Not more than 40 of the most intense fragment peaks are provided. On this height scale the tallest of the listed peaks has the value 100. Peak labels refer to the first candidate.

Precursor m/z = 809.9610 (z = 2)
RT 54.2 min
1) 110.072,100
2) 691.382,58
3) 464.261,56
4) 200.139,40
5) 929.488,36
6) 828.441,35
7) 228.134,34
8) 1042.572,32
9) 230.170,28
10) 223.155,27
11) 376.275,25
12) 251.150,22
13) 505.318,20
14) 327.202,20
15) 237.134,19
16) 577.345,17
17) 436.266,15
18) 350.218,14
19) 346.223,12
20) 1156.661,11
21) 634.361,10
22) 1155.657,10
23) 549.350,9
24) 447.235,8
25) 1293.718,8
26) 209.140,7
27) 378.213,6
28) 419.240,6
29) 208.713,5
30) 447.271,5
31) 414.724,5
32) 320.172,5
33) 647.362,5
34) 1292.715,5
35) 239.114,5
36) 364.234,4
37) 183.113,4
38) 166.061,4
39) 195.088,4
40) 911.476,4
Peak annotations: 376.275 = y1; 505.318 = y2; 634.361 = y3; 691.382 = y4; 828.441 = y5; 929.488 = y6; 1042.572 = y7; 1155.657 = y8; 1292.715 = y9; 228.134 = b2; 327.202 = b3; 464.261 = b4; 577.345 = b5; 911.476 = y6-H2O; 447.235 = b4-NH3; 200.139 = a2; 436.266 = a4; 549.350 = a5; 195.088 = HG internal; 209.140 = VH-CO internal; 223.155 = HI-CO internal; 237.134 = VH internal; 239.114 = TH internal; 251.150 = HI internal; 350.218 = LVH internal; 364.234 = HII internal; 110.072 = imm. H; 230.170 = whole tag; 1156.661 = y8 isotope
Best candidate: NLVHIITHGEEK(+229.16) (0.99)
Mods: a TMT 6/10/11-plex tag on K12
Chemical formula: C69[13C]4H120N19[15N]O21
Mass error: +2.0 ppm
Matched intensity: 91%
Backbone bonds with an ion: 10 of 11
Protein: Myosin regulatory light chain 2, ventricular/cardiac muscle isoform (Myl2, P51667)
Protein positions: 154-165
Taxon: Mus musculus
Observed mass: 1617.907 Da
Order not fixed by the main ion series: N1-L2

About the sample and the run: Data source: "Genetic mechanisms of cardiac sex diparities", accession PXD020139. The sample comes from Mus musculus. The sample: material: heart; mixed conditions: sexes and strains or genotypes in one TMT set; fraction: 3. For digestion, trypsin was used. Peptides were fragmented with HCD and the spectra were recorded on Q Exactive HF.